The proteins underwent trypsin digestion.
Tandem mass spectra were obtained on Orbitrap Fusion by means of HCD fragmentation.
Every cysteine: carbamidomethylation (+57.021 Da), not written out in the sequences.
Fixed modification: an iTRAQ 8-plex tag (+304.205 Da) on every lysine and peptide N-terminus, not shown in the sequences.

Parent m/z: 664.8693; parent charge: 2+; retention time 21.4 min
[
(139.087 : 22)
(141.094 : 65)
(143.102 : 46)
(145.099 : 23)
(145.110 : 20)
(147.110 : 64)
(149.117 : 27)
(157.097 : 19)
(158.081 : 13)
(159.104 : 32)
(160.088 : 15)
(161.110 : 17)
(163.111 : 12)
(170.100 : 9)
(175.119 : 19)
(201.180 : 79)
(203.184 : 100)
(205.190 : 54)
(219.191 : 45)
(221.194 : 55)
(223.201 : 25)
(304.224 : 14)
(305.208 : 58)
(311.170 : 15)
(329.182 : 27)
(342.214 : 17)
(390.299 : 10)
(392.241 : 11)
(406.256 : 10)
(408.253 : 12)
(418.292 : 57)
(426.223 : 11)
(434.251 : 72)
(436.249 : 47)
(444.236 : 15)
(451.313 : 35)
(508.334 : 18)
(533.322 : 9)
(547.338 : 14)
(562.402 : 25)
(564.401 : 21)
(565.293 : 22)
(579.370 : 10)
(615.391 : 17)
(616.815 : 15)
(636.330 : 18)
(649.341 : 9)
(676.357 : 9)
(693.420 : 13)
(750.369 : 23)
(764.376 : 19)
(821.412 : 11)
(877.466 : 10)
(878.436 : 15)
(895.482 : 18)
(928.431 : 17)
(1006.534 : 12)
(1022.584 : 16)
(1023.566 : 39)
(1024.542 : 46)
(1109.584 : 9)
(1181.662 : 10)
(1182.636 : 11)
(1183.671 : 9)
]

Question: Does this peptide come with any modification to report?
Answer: The answer is no.

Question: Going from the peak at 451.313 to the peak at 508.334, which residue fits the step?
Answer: Spacing 57.021 -> glycine (G), residue mass 57.021.

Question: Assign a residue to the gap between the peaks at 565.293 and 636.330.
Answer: The gap amounts to 71.037; the matching residue is alanine (A) at residue mass 71.037.

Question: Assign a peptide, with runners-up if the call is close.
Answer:
1. EMANAGK [99%]

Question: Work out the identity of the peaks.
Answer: tag ion (305.208), a1 (406.256), b1 (434.251), y1 (451.313), y2 (508.334), b2 (565.293), y3 (579.370), b3 (636.330), y4 (693.420), b4 (750.369), b5 (821.412), b6 (878.436), y6 (895.482)

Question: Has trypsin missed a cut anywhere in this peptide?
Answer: Count: 0.

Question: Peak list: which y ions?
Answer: y1, y2, y3, y4 and y6.

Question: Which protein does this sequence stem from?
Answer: Titin (A0A480SN35), residues 3023 to 3029 (not unique: other genes encoding it, 1).

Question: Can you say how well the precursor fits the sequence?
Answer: Theoretical m/z = 664.8762, thus error = -10.5 ppm.